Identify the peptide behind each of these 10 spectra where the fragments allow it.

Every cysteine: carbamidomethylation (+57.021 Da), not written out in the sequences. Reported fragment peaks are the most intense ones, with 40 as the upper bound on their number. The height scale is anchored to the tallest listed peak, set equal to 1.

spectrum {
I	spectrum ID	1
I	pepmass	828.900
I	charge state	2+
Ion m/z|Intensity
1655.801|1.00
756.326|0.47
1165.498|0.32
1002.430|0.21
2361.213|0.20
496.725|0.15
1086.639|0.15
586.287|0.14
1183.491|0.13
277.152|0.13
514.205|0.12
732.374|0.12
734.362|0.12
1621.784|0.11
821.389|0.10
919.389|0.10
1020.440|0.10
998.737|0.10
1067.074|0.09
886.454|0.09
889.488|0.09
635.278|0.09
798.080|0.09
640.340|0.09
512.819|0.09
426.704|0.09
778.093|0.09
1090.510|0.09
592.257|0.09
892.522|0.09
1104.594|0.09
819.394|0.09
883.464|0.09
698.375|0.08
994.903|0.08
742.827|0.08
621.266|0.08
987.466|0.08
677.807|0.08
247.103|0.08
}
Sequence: FDHNEIYTYIGSVV, 90%
Chemical formula: C77H109N17O24
Identified fragments: b4 at 514.205, b6 +EI at 756.326, b7 +Y at 919.389, b8 +T at 1020.440, b9 +Y at 1183.491, b9++ at 592.257, y8-H2O at 883.464, b8-H2O at 1002.430, b9-H2O at 1165.498

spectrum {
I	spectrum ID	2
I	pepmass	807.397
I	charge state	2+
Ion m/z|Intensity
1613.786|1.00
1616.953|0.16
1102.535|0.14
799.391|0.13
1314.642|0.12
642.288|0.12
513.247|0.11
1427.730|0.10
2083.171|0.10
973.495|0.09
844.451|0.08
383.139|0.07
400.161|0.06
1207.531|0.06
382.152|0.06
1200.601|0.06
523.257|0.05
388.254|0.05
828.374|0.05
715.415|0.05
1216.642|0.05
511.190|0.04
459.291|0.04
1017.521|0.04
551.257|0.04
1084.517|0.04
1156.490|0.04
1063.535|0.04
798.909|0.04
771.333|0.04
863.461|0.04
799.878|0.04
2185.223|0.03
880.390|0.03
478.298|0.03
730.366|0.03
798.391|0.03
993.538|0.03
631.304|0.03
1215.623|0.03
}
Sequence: no peptide assigned

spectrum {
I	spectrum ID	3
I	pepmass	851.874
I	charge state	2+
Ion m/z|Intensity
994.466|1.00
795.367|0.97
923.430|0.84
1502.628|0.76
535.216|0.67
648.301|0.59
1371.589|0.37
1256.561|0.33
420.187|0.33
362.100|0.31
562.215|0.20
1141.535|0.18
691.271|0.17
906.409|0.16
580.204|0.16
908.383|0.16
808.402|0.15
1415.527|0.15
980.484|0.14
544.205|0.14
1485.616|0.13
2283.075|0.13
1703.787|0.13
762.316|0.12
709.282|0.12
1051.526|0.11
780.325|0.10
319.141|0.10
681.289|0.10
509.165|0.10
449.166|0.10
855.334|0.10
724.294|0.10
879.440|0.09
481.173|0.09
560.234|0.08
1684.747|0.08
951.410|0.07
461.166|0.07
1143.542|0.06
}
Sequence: unknown

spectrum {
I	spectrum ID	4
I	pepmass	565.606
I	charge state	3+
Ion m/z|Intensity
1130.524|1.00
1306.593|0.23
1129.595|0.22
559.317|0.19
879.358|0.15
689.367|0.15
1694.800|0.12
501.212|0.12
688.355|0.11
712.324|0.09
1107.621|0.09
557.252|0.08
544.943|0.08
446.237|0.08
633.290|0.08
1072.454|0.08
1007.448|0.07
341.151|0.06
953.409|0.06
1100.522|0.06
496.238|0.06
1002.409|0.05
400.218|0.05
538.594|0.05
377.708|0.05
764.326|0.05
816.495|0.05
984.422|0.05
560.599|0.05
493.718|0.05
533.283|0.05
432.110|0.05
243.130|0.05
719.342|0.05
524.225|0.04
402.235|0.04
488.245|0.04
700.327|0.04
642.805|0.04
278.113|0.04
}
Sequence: M[Oxidation]LKDEMN[Deamidated]KEIEAAR, 98%
Chemical formula: C69H119N19O26S2
Identified fragments: y4 at 446.237, y5 +I at 559.317, y6 +E at 688.355, y11 at 1306.593, b5 at 633.290, b6 +M at 764.326, b7 +N[Deamidated] at 879.358, b8 +K at 1007.448, y7-NH3++ at 400.218, b6-CH4SO at 700.327, parent at 1694.800

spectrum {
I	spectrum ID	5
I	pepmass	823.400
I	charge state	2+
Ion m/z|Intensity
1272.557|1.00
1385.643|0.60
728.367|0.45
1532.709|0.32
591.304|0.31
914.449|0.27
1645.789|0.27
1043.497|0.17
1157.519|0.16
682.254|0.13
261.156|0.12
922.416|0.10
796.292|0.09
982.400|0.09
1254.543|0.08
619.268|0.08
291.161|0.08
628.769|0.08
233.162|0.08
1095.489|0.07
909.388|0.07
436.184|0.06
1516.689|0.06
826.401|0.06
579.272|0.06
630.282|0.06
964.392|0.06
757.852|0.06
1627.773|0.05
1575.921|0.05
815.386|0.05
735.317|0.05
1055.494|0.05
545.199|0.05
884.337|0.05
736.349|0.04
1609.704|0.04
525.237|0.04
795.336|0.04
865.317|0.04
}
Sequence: IFIN[Deamidated]NEWHNSVSGK, 98%
Chemical formula: C74H108N20O23
Identified fragments: y3 +SGK at 291.161, y6 +NSV at 591.304, y7 +H at 728.367, y8 +W at 914.449, y9 +E at 1043.497, y10 +N at 1157.519, y10++ at 579.272, y11 +N[Deamidated] at 1272.557, y12 +I at 1385.643, y13 +F at 1532.709, b2 +IF at 261.156, b8 at 1055.494, y11-H2O at 1254.543, y13-H2O++ at 757.852, a2 at 233.162, parent at 1645.789, int(N[Deamidated]NEW) at 545.199

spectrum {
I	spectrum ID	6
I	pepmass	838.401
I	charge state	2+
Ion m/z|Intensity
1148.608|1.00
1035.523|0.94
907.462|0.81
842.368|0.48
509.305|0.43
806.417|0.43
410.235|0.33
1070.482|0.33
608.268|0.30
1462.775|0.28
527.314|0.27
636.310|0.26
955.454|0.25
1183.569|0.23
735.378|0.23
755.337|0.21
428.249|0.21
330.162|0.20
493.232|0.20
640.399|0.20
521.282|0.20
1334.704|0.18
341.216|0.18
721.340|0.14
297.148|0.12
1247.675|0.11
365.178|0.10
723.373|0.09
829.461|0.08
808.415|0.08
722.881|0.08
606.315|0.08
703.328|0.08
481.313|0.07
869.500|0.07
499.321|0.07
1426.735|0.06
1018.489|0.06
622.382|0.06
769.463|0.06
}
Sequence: SLEYLDLSFN[Deamidated]QMSK, 80% / SLEYLDLSFNQ[Deamidated]MSK, 15%
Identified fragments under the best match: y5 at 608.268, y6 +F at 755.337, y7 +S at 842.368, y8 +L at 955.454, y9 +D at 1070.482, b3 +SLE at 330.162, b4 +Y at 493.232, b5 +L at 606.315, b6 +D at 721.340, b10 at 1183.569, b6-H2O at 703.328

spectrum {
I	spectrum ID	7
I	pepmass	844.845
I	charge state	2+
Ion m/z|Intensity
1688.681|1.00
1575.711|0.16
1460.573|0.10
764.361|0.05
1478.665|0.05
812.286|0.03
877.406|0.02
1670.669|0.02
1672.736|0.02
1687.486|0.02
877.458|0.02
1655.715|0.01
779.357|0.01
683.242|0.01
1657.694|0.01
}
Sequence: IDTCQGDSGGPLMCR with a sodium ion in place of a proton (+21.982 Da) (unlocalised), 40% / other, 60%
Identified fragments: y8 at 877.406, y13 at 1460.573, b7 at 812.286, parent at 1688.681

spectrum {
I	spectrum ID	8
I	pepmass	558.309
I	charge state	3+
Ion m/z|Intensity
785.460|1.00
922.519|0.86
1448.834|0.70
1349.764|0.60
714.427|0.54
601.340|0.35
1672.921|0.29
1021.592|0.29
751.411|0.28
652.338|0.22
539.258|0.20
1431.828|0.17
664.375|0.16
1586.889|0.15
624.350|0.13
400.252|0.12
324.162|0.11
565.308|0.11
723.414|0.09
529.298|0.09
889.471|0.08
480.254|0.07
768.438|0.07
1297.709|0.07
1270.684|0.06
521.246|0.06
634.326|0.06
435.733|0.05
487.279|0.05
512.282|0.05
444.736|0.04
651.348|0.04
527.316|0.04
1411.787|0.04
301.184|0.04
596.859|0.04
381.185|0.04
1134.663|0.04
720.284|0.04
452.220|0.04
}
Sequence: SHVGTGIVHAINNVVR, 99%
Chemical formula: C72H121N25O21
Identified fragments: y5 at 601.340, y6 +I at 714.427, y7 +A at 785.460, y8 +H at 922.519, y9 +V at 1021.592, y10 +I at 1134.663, y13 +GTG at 1349.764, y14 +V at 1448.834, y15+++ +H at 529.298, b3 +SHV at 324.162, b4 +G at 381.185, b6 +TG at 539.258, b7 +I at 652.338, b8 +V at 751.411, b9++ +H at 444.736, b10++ +A at 480.254, y7-NH3 at 768.438, y14-NH3 at 1431.828, b6-H2O at 521.246, b7-H2O at 634.326, b9-H2O++ at 435.733, a8 at 723.414, parent at 1672.921

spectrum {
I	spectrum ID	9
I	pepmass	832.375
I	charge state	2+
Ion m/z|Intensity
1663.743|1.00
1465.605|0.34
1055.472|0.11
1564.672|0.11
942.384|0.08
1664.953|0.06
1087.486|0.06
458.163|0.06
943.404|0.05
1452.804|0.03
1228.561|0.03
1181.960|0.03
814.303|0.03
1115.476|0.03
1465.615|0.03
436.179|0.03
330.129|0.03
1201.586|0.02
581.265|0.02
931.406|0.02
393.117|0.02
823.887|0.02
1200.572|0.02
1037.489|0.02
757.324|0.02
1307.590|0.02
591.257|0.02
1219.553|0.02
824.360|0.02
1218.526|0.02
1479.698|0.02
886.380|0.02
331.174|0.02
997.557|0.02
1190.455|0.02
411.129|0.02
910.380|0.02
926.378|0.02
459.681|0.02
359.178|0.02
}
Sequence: VVCSYLGENALCEK and a sodium ion in place of a proton (+21.982 Da), position not fixed by the fragments, 90%
Identified fragments: y3 +CEK at 436.179, y8 at 942.384, y9 +L at 1055.472, y10 +Y at 1218.526, y12 +CS at 1465.605, y13 +V at 1564.672, b3 +VVC at 359.178, b10 at 1115.476, b11 +L at 1228.561, y9-H2O at 1037.489, b5-H2O at 591.257, a3 at 331.174, a10 at 1087.486, a11 at 1200.572, parent at 1663.743, int(CSY) at 411.129

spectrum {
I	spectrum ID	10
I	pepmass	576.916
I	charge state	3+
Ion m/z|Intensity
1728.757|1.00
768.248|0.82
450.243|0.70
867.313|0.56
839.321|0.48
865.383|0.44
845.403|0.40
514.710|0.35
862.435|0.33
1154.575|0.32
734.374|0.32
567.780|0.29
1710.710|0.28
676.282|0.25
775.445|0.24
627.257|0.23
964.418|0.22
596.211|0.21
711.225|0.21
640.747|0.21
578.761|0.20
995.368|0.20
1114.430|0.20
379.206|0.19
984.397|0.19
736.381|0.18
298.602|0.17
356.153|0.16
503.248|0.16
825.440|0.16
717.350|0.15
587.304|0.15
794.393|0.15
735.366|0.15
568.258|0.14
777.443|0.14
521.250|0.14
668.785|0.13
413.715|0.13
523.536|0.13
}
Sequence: M[Oxidation]YST[Dehydrated]DDGVQFHAFGR, 30% / M[Oxidation]YS[Dehydrated]TDDGVQFHAFGR, 20% / M[Oxidation]YSTD[Dehydrated]DGVQFHAFGR, 20% / M[Oxidation]YSTDD[Dehydrated]GVQFHAFGR, 15%
Identified fragments under the best match: y3 +FGR at 379.206, y4 +A at 450.243, y5 +H at 587.304, y6 +F at 734.374, y7 +Q at 862.435, b5 at 596.211, b6 +D at 711.225, b7 +G at 768.248, b8 +V at 867.313, b9 +Q at 995.368, y6-NH3 at 717.350, y7-NH3 at 845.403, a8 at 839.321

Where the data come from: The sample was taken from Mus musculus. The study asks how loss of the transmembrane protein TMEM232 causes immotile, malformed sperm and male infertility in mice. Sperm from caudal epididymides of three Tmem232 knockout and three wild-type adult mice were compared by TMT-labelled quantitative proteomics. The enzyme used for digestion was trypsin. Measurements were performed with timsTOF Pro as the instrument. Fragments with a clear isotope pattern were recalculated as singly charged ions.